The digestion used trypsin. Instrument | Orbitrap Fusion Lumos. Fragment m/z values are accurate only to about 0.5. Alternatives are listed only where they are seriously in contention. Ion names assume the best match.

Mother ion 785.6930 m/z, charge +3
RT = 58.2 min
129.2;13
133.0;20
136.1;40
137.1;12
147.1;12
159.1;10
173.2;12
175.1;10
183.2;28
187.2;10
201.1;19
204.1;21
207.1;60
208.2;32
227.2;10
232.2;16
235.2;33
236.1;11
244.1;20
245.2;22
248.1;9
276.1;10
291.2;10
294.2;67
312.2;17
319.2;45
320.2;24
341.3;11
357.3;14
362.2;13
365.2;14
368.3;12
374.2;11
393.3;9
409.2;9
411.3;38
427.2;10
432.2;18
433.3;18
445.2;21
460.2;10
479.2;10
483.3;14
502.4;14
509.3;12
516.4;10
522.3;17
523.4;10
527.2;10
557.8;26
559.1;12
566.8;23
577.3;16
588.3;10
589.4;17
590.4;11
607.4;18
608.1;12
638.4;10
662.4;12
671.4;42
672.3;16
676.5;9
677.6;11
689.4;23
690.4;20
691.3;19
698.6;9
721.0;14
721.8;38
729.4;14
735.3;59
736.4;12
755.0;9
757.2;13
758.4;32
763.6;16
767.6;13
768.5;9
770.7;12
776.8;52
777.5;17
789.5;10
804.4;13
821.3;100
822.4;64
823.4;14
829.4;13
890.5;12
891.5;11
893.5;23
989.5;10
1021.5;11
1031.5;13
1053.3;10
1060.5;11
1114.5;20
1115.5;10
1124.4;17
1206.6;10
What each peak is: y1 +K = 147.1; y2 +G = 204.1; y3 +S = 291.2; y5 +M[+15.9949]A = 509.3; y6 +E = 638.4; y7 +P = 735.3; y8 +S = 822.4; y9 +A = 893.5; y10 +C[+57.0215] = 1053.3; y11 +A = 1124.4; b5 = 577.3; b7 +PM[+15.9949] = 821.3; b9 +PL = 1031.5; b14^2 = 767.6; b10-H2O = 1114.5; b14-H2O^2 = 758.4; y4 or b3 = 362.2; y8-H2O or b7-NH3 = 804.4; immonium Y = 136.1; y7 M+1 = 736.4; y8 M+1 = 823.4
Proposed peptide: YPTQSPM[+15.9949]PLTVAC[+57.0215]ASPEM[+15.9949]ASGK, 99%
Molecular formula: C99H159N25O35S3 | Calculated monoisotopic mass: 2354.0593 Da | Mass error: -0.9 ppm | Explained intensity: 28% | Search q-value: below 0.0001 | Stretches of unproven order: Y1-S5, P6-M7, P8-L9, T10-V11, M18-A19